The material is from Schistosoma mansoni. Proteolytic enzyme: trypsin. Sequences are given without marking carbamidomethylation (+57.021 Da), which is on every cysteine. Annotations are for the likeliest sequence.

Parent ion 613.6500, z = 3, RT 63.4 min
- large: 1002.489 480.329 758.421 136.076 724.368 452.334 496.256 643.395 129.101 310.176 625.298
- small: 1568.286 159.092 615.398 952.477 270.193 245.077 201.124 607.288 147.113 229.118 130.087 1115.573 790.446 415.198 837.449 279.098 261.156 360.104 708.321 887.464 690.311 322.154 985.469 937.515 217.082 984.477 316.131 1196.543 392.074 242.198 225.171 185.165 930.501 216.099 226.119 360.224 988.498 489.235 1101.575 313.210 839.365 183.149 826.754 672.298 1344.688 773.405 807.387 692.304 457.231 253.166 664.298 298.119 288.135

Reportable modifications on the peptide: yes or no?
No, none.

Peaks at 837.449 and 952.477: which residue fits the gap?
The interval measures 115.028 and matches aspartate (D), residue mass 115.027.

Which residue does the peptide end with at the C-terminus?
Lysine, symbol K.

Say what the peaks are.
y1 147.113; y2 310.176; y3 496.256; y4 625.298; y5 724.368; y6 837.449; y7 952.477; y9 1196.543; b2 270.193; b4 480.329; b5 643.395; b6 758.421; b7 887.464; b8 1002.489; b9 1115.573; y1-H2O 129.101; y1-NH3 130.087; y4-H2O 607.288; b2-NH3 253.166; b8-H2O 984.477; b8-NH3 985.469; a2 242.198; a4 452.334; a5 615.398; int. DI-CO 201.124; int. DE-CO 217.082; int. DI 229.118; int. DE 245.077; int. YD 279.098; int. EW-CO 288.135; int. EW-H2O 298.119; int. EW 316.131; int. DED 360.104; int. VEW 415.198; int. EDIV 457.231; int. PIYD 489.235; imm Y 136.076; imm W 159.092

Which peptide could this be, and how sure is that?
{"RLPIYDEDIVEWYK": 0.99}
Apparently also in the isolation window: KFDESTVQNDITHFPFSVVNK (4+), giving y2 261.156; y3 360.224; b6 708.321; y7 790.446; b7 807.387; y8 937.515